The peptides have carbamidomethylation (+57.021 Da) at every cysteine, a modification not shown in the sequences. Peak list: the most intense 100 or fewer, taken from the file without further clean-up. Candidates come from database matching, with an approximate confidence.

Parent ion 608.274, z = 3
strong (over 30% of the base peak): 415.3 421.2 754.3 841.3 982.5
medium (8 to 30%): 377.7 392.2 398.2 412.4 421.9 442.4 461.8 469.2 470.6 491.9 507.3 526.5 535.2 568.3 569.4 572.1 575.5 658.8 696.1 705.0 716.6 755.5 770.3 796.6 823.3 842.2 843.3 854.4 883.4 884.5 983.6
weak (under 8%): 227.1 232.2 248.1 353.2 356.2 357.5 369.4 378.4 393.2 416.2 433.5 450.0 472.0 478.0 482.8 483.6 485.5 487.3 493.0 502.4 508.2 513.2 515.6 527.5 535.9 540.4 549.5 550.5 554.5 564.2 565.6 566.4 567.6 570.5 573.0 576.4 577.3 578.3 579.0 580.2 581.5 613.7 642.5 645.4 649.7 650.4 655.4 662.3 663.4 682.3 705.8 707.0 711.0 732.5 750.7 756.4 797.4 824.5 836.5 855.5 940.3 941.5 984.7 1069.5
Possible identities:
1) KTGQPEELVSCSDCGR (prob. 0.99)
PTMs: only the fixed ones
Formula: C71H119N23O29S2
Theoretical neutral mass: 1821.7985 Da
Intensity explained: 56%
Protein: Zinc finger protein ubi-d4 (Dpf2, Q61103)
Precursor neutral mass: 1821.800 Da
Peak annotations: 232.2 -> y2; 377.7 -> y6^2+; 392.2 -> y3; 393.2 -> y3 13C; 398.2 -> b4-NH3; 415.3 -> b4; 416.2 -> b4 13C; 421.2 -> y7^2+; 442.4 -> b8^2+; 461.8 -> y8-H2O^2+; 470.6 -> y8^2+; 491.9 -> b9^2+; 507.3 -> y4; 508.2 -> y4 13C; 535.2 -> b10^2+; 658.8 -> b12^2+; 705.0 -> y12^2+; 716.6 -> b13^2+; 754.3 -> y6; 770.3 -> b7; 796.6 -> b14^2+; 823.3 -> y7-H2O; 841.3 -> y7; 842.2 -> y7 13C; 883.4 -> b8; 884.5 -> b8 13C; 940.3 -> y8; 941.5 -> y8 13C; 982.5 -> b9; 983.6 -> b9 13C; 1069.5 -> b10

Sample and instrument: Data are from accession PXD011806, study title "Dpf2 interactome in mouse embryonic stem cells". Source species: Mus musculus. Recorded for this sample: strain: E14; material: embryonic stem cells; extract: formaldehyde cross-linked FLAG affinity purification eluate, all gel bands. Peptides were generated by digestion with trypsin. The spectra come from LTQ Orbitrap Velos, and fragmentation was by CID. Fragment m/z values are accurate only to about 0.5.